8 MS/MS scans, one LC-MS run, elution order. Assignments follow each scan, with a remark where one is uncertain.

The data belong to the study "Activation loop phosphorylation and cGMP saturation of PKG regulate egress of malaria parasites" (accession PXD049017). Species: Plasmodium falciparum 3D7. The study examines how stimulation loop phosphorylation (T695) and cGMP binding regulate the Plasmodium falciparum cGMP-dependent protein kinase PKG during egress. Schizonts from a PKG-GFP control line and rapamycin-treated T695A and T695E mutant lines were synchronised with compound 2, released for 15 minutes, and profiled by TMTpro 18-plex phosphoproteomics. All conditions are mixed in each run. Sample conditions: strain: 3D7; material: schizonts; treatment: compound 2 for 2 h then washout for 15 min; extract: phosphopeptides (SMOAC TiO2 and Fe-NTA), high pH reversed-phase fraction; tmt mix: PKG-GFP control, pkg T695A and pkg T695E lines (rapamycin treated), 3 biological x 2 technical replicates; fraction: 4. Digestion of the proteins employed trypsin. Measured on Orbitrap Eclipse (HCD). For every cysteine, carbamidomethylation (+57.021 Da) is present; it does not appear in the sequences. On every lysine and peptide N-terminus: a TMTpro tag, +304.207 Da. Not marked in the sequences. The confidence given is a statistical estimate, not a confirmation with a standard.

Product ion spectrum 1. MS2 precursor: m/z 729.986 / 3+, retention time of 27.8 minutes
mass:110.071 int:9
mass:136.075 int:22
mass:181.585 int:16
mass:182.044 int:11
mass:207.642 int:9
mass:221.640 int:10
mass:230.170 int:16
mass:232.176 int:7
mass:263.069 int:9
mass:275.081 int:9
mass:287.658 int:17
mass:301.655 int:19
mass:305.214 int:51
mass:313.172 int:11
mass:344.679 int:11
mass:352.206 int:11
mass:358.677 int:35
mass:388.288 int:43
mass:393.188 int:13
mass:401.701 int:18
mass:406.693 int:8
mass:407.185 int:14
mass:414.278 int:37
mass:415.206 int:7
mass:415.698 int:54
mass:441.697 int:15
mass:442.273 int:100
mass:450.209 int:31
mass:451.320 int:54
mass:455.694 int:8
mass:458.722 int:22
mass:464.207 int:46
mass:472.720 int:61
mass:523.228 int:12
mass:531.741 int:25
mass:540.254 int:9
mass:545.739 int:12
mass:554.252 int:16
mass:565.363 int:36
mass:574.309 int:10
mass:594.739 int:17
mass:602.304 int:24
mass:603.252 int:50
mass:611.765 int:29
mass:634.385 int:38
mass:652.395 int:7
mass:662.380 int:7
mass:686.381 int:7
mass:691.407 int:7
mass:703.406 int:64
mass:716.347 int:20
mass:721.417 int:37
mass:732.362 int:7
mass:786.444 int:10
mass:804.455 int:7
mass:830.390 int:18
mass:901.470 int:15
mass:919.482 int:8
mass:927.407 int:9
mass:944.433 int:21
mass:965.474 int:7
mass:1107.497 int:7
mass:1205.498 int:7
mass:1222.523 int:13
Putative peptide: HCNNNYDM[Oxidation]SS[Phospho]NK, probability 0.85; alternatively HCNNNYDM[Oxidation]S[Phospho]SNK, probability 0.10
PTMs: oxidation on M8 and phosphorylation on S10
Elemental formula: C73[13C]14H137N22[15N]4O33PS2
From protein: DNA endonuclease activator Ctp1 C-terminal domain-containing protein (PF3D7_1031300, Q8IJ92)
Species: Plasmodium falciparum
Observed mass: 2186.936 Da
Residues the ladder does not order: M8-S9
Ion assignments under the best match:
442.273  b_1
472.720  b_5^2
451.320  y_1
415.698  b_4^2
305.214  tag ion
603.252  b_7-17^2
464.207  b_5-17^2
634.385  y_3-98
414.278  a_1
721.417  y_4-98
565.363  y_2
358.677  b_3^2
611.765  b_7^2
602.304  b_2
136.075  imm. Y
944.433  b_5
716.347  b_3
301.655  b_2^2
830.390  b_4
554.252  b_6^2
407.185  b_4-17^2
1222.523  b_7
545.739  b_6-17^2
574.309  a_2
221.640  b_1^2
927.407  b_5-17
275.081  int(CN)
263.069  int(DM[Oxidation])
110.071  imm. H
406.693  b_4-18^2
1205.498  b_7-17
732.362  y_3
1107.497  b_6

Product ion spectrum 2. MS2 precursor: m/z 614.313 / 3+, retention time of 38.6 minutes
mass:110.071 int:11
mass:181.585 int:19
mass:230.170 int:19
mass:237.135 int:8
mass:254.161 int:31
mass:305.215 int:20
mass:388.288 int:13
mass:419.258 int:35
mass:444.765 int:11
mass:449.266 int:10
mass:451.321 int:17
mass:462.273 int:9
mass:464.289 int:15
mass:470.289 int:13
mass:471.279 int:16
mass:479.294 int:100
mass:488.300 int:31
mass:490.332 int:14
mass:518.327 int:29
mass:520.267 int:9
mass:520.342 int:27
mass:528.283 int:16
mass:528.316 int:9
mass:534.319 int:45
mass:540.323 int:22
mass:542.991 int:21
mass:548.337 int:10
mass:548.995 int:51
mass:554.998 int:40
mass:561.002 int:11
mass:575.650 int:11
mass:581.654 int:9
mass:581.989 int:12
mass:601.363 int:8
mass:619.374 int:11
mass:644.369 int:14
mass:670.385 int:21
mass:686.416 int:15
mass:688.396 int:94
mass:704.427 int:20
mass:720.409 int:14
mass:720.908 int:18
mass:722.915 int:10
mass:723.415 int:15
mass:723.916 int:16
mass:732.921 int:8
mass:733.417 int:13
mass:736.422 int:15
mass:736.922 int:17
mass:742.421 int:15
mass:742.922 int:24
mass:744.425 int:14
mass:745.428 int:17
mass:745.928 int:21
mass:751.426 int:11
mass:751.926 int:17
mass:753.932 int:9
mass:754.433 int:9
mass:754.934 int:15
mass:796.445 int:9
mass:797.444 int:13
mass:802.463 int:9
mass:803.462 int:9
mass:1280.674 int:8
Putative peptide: NVTS[Phospho]PRPSS[Phospho]K, probability 0.90; alternatively NVTS[Phospho]PRPS[Phospho]SK, probability 0.05
PTMs: phosphorylation on S4 and phosphorylation on S9
Elemental formula: C60[13C]14H129N17[15N]4O28P2
From protein: Phosphatidylinositol 4-phosphate 5-kinase (PIP5K, Q8I239)
Species: Plasmodium falciparum
Observed mass: 1839.917 Da
Residues the ladder does not order: P5-R6, P7-S9
Ion assignments under the best match:
479.294  y_6-98^2
688.396  b_4-98
419.258  b_1
518.327  b_2
520.342  y_2-98
305.215  tag ion
704.427  y_4-98
451.321  y_1
471.279  b_6-98^2
528.283  y_6^2
490.332  a_2
581.989  prec-98^3 M+1
619.374  b_3
520.267  b_6^2
581.654  prec-98^3
601.363  b_3-18

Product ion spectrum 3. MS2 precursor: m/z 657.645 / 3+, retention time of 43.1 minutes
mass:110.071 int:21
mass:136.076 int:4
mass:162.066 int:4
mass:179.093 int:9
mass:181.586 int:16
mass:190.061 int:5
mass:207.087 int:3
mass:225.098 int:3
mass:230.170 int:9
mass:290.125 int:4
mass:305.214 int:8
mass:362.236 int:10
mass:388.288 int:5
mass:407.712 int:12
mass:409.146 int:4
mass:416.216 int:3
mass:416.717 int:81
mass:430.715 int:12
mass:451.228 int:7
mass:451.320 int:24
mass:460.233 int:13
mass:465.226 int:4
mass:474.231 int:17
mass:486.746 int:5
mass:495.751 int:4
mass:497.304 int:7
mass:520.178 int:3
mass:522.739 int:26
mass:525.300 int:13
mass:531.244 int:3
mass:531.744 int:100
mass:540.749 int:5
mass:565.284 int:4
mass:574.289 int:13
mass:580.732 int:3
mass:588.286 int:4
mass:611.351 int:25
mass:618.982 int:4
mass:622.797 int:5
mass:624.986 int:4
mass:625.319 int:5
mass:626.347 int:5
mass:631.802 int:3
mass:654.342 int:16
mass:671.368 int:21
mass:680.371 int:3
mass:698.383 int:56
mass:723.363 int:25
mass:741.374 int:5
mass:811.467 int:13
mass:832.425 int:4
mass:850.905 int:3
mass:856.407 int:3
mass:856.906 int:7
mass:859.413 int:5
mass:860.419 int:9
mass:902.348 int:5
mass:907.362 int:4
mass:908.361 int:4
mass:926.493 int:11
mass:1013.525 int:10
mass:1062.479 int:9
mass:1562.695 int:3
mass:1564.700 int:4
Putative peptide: GYES[Phospho]HSDISCK, probability 0.95
PTMs: phosphorylation on S4
Elemental formula: C68[13C]14H130N17[15N]4O30PS
From protein: Sox C-terminal domain-containing protein (PF3D7_1138000, Q8IHY4)
Species: Plasmodium falciparum
Observed mass: 1969.913 Da
Residues the ladder does not order: S4-H5
Ion assignments:
531.744  b_7-98^2
698.383  y_3
723.363  b_4-98
611.351  y_2
451.320  y_1
110.071  imm. H
474.231  b_6-98^2
654.342  b_3
525.300  b_2
811.467  y_4
430.715  b_5-98^2
926.493  y_5
1013.525  y_6
362.236  b_1
860.419  b_5-98
1062.479  b_7-98
305.214  tag ion
497.304  a_2
625.319  prec-98^3 M+1
626.347  a_3
624.986  prec-98^3
588.286  b_8-98^2
136.076  imm. Y
631.802  b_9-98^2
680.371  y_3-18
580.732  b_7^2
207.087  int(HS-18)
225.098  int(HS)

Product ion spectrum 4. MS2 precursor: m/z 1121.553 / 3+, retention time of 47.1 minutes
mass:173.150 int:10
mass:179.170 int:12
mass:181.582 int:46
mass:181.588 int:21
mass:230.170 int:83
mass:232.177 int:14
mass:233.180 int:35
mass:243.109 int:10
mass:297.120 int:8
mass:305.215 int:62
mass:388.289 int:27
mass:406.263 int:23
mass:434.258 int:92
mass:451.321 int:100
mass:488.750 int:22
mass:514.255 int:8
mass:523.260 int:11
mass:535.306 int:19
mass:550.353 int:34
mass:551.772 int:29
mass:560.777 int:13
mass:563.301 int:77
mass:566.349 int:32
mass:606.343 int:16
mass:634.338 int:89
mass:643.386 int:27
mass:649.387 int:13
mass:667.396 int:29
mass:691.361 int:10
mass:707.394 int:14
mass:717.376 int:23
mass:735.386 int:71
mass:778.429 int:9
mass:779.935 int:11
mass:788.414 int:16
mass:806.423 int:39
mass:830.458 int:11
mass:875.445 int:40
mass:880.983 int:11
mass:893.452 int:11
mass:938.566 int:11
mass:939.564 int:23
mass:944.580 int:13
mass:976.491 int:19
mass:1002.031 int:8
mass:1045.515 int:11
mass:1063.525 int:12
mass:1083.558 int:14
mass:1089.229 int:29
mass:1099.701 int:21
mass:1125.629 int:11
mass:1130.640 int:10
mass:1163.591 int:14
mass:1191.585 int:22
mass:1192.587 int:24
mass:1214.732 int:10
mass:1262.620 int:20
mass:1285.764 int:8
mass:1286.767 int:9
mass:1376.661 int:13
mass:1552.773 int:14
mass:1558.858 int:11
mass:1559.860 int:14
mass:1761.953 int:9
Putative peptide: EEATASTS[Phospho]GAANQTTGTDADKTDK, probability 0.65; alternatively EEATAST[Phospho]SGAANQTTGTDADKTDK, probability 0.30
From protein: Polyadenylate-binding protein (PF3D7_1224300, Q8I5H4)
Species: Plasmodium falciparum
Observed mass: 3361.637 Da
Ion assignments under the best match:
451.321  y_1
434.258  b_1
634.338  b_3
563.301  b_2
735.386  b_4
305.215  tag ion
875.445  b_6-18
806.423  b_5
550.353  y_4^2
566.349  y_2
667.396  y_3
643.386  y_6^2
1192.587  b_10-98 M+1
406.263  a_1
717.376  b_4-18
1191.585  b_10-98
1099.701  y_4
1262.620  b_11-98
535.306  a_2
976.491  b_7-18
788.414  b_5-18
606.343  a_3
707.394  a_4
1559.860  y_9 M+1
1376.661  b_12-98
649.387  y_3-18
1063.525  b_8-98
880.983  y_11^2
779.935  y_9^2
830.458  y_10^2
1558.858  y_9
893.452  b_6
243.109  int(NQ)
1214.732  y_5
1286.767  y_6 M+1
778.429  a_5
1002.031  y_13^2
1285.764  y_6

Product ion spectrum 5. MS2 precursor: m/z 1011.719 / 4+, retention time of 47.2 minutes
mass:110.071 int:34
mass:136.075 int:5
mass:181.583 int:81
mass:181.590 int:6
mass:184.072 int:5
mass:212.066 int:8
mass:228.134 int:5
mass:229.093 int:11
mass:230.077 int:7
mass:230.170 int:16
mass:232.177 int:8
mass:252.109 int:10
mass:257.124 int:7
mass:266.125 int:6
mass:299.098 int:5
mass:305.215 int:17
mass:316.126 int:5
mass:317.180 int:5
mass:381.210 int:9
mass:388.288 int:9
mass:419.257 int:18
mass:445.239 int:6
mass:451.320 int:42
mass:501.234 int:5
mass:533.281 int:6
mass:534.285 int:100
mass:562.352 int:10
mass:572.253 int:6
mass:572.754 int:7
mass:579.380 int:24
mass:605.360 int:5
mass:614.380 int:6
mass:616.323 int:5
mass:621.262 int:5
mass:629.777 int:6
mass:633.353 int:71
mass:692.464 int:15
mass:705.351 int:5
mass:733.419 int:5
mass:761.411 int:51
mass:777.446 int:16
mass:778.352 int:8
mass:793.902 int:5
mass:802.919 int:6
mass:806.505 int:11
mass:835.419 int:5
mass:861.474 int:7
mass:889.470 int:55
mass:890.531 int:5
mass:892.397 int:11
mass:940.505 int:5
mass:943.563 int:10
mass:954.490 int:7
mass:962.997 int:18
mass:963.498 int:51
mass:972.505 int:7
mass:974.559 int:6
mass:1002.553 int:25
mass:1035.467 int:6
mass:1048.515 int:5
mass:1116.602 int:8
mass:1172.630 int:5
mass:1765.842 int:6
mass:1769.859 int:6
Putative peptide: NDVQQINNS[Phospho]QNNNDNYVHQM[Oxidation]TNDHNIQK, probability 0.70; alternatively NDVQQINNSQNNNDNYVHQM[Oxidation]T[Phospho]NDHNIQK, probability 0.20; alternatively NDVQQINNSQNNNDNY[Phospho]VHQM[Oxidation]TNDHNIQK, probability 0.10
From protein: H(+)-exporting diphosphatase (PF3D7_1235200, Q8I570)
Species: Plasmodium falciparum
Observed mass: 4042.847 Da
Ion assignments under the best match:
534.285  b_2
633.353  b_3
889.470  b_5
761.411  b_4
451.320  y_1
110.071  imm. H
1002.553  b_6
579.380  y_2
419.257  b_1
305.215  tag ion
692.464  y_3
229.093  int(NN)
806.505  y_4
252.109  int(HN)
562.352  y_2-17
943.563  y_5
1116.602  b_7
257.124  int(QQ)
230.077  int(ND)
861.474  a_5
974.559  a_6
1769.859  b_13-98
266.125  int(HQ)
605.360  a_3
1172.630  y_7
733.419  a_4
616.323  b_3-17
228.134  int(VQ)
136.075  imm. Y

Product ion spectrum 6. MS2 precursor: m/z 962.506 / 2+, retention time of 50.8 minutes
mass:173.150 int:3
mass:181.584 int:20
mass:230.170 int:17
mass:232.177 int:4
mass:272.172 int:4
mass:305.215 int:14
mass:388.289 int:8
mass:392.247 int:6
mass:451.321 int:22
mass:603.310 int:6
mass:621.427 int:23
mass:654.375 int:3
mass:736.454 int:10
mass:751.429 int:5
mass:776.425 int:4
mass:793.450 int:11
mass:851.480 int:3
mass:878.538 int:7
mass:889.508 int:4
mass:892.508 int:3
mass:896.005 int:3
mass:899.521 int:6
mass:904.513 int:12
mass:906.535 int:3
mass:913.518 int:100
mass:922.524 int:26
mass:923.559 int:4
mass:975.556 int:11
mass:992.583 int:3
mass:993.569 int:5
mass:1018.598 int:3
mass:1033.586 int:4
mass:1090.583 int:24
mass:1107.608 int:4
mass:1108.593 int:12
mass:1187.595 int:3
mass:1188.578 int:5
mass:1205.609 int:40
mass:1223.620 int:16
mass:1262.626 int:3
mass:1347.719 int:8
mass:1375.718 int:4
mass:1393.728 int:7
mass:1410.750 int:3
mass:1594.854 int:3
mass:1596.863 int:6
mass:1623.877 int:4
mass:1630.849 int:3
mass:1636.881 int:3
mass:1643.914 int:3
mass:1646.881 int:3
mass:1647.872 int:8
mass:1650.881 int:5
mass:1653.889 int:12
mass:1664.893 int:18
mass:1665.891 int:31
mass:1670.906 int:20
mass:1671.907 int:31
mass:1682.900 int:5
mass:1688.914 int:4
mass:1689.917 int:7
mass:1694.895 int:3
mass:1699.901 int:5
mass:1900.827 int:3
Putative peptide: STSGRLS[Phospho]DDGIK, probability 0.99
PTMs: phosphorylation on S7
Elemental formula: C65[13C]14H137N18[15N]4O30P
From protein: Ribonucleoside-diphosphate reductase (PF3D7_1437200, Q8IL94)
Species: Plasmodium falciparum
Observed mass: 1922.997 Da
Residues the ladder does not order: T2-R5, G10-I11
Ion assignments:
913.518  prec-98^2
1205.609  b_9-98
1090.583  b_8-98
621.427  y_3
451.321  y_1
305.215  tag ion
793.450  b_5
975.556  b_7-98
736.454  y_4
878.538  a_6
392.247  b_1
603.310  b_9-98^2
1375.718  b_11-98
889.508  b_6-17
776.425  b_5-17
1033.586  y_7-98
851.480  y_5
1262.626  b_10-98
906.535  b_6

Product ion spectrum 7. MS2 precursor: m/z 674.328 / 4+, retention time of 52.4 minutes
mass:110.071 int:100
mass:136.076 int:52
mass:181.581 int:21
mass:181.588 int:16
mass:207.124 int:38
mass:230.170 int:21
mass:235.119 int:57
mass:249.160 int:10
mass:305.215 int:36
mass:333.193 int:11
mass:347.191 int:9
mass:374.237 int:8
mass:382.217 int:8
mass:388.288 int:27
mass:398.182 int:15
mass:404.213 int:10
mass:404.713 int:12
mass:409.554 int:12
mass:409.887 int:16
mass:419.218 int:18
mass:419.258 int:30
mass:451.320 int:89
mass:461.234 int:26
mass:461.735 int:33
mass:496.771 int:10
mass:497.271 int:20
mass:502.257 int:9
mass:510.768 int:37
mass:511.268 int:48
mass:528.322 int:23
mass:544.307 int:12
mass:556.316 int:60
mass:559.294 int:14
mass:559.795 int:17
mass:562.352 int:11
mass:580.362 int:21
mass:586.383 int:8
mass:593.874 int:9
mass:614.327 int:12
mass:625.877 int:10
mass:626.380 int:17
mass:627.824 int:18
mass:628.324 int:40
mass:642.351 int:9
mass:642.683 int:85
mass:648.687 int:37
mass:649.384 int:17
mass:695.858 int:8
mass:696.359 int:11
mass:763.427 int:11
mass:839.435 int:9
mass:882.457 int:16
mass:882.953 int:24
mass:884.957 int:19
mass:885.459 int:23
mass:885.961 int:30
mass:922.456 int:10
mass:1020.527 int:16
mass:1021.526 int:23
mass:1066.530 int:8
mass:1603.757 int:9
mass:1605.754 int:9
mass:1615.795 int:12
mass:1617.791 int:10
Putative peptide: NHHNNVPHYISDTNS[Phospho]EK, probability 0.98
PTMs: phosphorylation on S15
Elemental formula: C100[13C]14H175N30[15N]4O39P
From protein: Uncharacterized protein (PF3D7_1227600, Q8I5E2)
Species: Plasmodium falciparum
Observed mass: 2693.283 Da
Residues the ladder does not order: Y9-S15
Ion assignments:
110.071  imm. H
451.320  y_1
556.316  b_2
136.076  imm. Y
511.268  int(PHYI)
510.768  b_6^2
305.215  tag ion
419.258  b_1
461.234  b_5^2
528.322  a_2
580.362  y_2
627.824  b_8^2
649.384  y_3-98
559.795  b_7^2 M+1
1020.527  b_6
398.182  int(PHY)
559.294  b_7^2
562.352  y_2-18
763.427  y_4-98
404.213  b_4^2
502.257  b_6-17^2
347.191  b_3^2
1066.530  y_7-98
382.217  y_4-98^2

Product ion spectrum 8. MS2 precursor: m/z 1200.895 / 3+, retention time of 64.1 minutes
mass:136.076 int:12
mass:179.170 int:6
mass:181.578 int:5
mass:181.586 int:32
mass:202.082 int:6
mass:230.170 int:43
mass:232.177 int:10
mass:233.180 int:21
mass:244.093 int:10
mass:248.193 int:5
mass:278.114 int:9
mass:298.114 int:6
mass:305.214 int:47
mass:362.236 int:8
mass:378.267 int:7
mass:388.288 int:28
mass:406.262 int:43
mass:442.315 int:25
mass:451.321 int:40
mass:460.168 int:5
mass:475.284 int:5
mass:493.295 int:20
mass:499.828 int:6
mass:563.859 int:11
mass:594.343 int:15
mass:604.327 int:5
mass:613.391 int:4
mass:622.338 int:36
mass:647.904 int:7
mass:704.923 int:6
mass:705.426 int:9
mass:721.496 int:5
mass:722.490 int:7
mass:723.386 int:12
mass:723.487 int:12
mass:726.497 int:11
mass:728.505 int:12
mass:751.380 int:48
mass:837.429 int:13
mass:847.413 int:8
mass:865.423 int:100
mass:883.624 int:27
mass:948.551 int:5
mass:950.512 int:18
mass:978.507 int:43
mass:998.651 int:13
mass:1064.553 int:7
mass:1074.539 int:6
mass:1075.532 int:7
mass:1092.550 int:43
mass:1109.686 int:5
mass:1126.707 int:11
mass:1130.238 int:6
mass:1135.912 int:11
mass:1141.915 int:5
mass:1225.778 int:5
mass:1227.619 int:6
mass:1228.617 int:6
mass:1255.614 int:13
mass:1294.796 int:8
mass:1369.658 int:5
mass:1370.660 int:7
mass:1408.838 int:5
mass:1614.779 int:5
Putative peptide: TSEENINYNSNNS[Phospho]NENS[Phospho]VQDKK, probability 0.50; alternatively TSEENINYNS[Phospho]NNSNENS[Phospho]VQDKK, probability 0.45
From protein: RNA-binding protein musashi, putative (PF3D7_0916700, Q8I2Y5)
Species: Plasmodium falciparum
Observed mass: 3599.663 Da
Ion assignments under the best match:
865.423  b_5
751.380  b_4
305.214  tag ion
978.507  b_6
406.262  b_1
1092.550  b_7
451.321  y_1
622.338  b_3
883.624  y_2
442.315  y_2^2
493.295  b_2
950.512  a_6
594.343  a_3
1255.614  b_8
837.429  a_5
998.651  y_3
136.076  imm. Y
723.386  a_4
563.859  y_4^2
1126.707  y_4
244.093  int(EN)
278.114  int(NY)
705.426  y_7-98^2 M+1
847.413  b_5-18
1294.796  y_6-98
647.904  y_6-98^2
1370.660  b_9 M+1
1064.553  a_7
378.267  a_1
1075.532  b_7-17
202.082  int(NS)
1074.539  b_7-18
1228.617  a_8 M+1
1227.619  a_8
499.828  y_3^2
704.923  y_7-98^2
1408.838  y_7-98
1109.686  y_4-17
604.327  b_3-18
1225.778  y_5
1369.658  b_9
475.284  b_2-18
460.168  int(SEEN)
613.391  y_5^2